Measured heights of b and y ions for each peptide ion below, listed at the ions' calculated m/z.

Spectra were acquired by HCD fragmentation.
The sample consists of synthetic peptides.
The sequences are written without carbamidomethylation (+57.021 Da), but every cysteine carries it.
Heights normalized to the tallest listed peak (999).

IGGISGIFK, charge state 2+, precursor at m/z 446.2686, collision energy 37
147.113 260 y_1
171.113 370 b_2
228.134 250 b_3
294.181 999 y_2
407.265 120 y_3
428.250 40 b_5
464.287 230 y_4
485.272 140 b_6
551.319 420 y_5
664.403 40 y_6
721.424 130 y_7
778.446 569 y_8

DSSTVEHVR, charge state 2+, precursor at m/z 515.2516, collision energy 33
175.119 340 y_1
203.066 220 b_2
274.187 140 y_2
370.706 170 y_6^2
411.246 470 y_3
414.222 280 y_7^2
457.738 180 y_8^2
540.289 999 y_4
639.357 739 y_5
740.405 669 y_6
827.437 500 y_7

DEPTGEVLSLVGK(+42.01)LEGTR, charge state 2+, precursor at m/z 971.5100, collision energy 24
175.119 40 y_1
245.077 20 b_2
276.167 20 y_2
333.188 160 y_3
342.130 20 b_3
443.177 30 b_4
462.231 130 y_4
500.199 30 b_5
575.315 180 y_5
629.241 150 b_6
684.356 20 b_13^2
728.310 230 b_7
745.420 120 y_6
802.442 699 y_7
841.394 190 b_8
849.475 999 y_16^2
901.510 430 y_8
928.426 100 b_9
1014.594 210 y_9
1041.510 80 b_10
1101.626 539 y_10
1140.578 150 b_11
1197.600 30 b_12
1214.710 440 y_11
1313.779 220 y_12
1367.705 50 b_13
1442.821 40 y_13
1480.789 30 b_14
1499.843 80 y_14
1600.891 20 y_15
1609.832 20 b_15
1697.943 20 y_16